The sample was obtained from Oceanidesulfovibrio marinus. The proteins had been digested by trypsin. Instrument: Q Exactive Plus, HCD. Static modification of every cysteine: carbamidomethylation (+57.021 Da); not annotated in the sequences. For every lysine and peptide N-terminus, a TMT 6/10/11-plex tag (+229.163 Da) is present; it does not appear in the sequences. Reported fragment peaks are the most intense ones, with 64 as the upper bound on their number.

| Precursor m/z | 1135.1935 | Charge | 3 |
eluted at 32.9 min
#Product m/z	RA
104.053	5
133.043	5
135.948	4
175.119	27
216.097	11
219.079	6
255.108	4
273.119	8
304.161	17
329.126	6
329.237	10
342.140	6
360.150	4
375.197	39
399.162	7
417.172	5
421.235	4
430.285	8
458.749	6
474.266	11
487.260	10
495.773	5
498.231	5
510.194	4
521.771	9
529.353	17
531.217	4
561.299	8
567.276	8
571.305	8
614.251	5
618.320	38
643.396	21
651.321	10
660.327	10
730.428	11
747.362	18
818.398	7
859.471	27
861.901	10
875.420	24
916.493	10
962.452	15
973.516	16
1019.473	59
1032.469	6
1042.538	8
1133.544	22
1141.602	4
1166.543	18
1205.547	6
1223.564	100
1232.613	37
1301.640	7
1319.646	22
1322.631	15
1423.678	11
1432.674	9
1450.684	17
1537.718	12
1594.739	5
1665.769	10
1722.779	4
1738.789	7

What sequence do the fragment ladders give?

Charge 3+ and m/z 1135.1935 put the neutral mass of the precursor at 3402.559 Da.

With water plus a proton (19.018) as the starting point, the y ladder from the C-terminus reads:
y1 175.119: +156.101 = R
y2 304.161: +129.042 = E
y3 375.197: +71.036 = A
y4 474.266: +99.069 = V
y5 561.299: +87.033 = S
y6 618.320: +57.021 = G
y7 747.362: +129.042 = E
y8 818.398: +71.036 = A
y9 875.420: +57.022 = G
y10 962.452: +87.032 = S
y11 1019.473: +57.021 = G
y12 1166.543: +147.070 = F
y13 1223.564: +57.021 = G
y14 1322.631: +99.067 = V
y15 1423.678: +101.047 = T
y17 1594.739: +171.061 = possibly G + N (order not shown)
y19 1738.789: +144.050 = possibly G + S (order not shown)
Step from the last y ion to MH+: 1664.78 = a stretch that the mass alone does not identify

b fragments, read from the N-terminus, starting with one proton (1.007):
b1 329.237: +328.230 = V with the terminal +229.16
b2 430.285: +101.048 = T
b3 529.353: +99.068 = V
b4 643.396: +114.043 = N
b5 730.428: +87.032 = S
b6 859.471: +129.043 = E
b7 916.493: +57.022 = G
b8 973.516: +57.023 = G
b9 1133.544: +160.028 = C(+57.02)
b10 1232.613: +99.069 = V
b11 1319.646: +87.033 = S
b12 1450.684: +131.038 = M
b13 1537.718: +87.034 = S
b14 1665.769: +128.051 = Q

Partial sequence: VTVNSEGGCVSMSQ[144.050 Da][171.061 Da]TVGFGSGAEGSVAER.

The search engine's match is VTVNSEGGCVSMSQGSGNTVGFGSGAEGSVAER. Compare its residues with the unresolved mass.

144.050 Da is GS, whose residues add up to 144.053.
171.061 Da is GN, whose residues add up to 171.064.
The whole peptide comes to 3402.562 Da, against 3402.559 measured.

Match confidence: confident, 99%
Fragment annotation: {"y1": 175.119, "y2": 304.161, "y3": 375.197, "y4": 474.266, "y5": 561.299, "y6": 618.320, "y7": 747.362, "y8": 818.398, "y9": 875.420, "y10": 962.452, "y11": 1019.473, "y12": 1166.543, "y13": 1223.564, "y14": 1322.631, "y15": 1423.678, "y17": 1594.739, "y19": 1738.789, "b1": 329.237, "b2": 430.285, "b3": 529.353, "b4": 643.396, "b5": 730.428, "b6": 859.471, "b7": 916.493, "b8": 973.516, "b9": 1133.544, "b10": 1232.613, "b11": 1319.646, "b12": 1450.684, "b13": 1537.718, "b14": 1665.769, "y13-H2O": 1205.547, "b11-H2O": 1301.640, "b12-H2O": 1432.674, "int. SQ": 216.097, "int. SM": 219.079, "int. SQG-H2O": 255.108, "int. SQG": 273.119, "int. SQGS": 360.150, "imm(M)": 104.053, "imm(C(cam))": 133.043}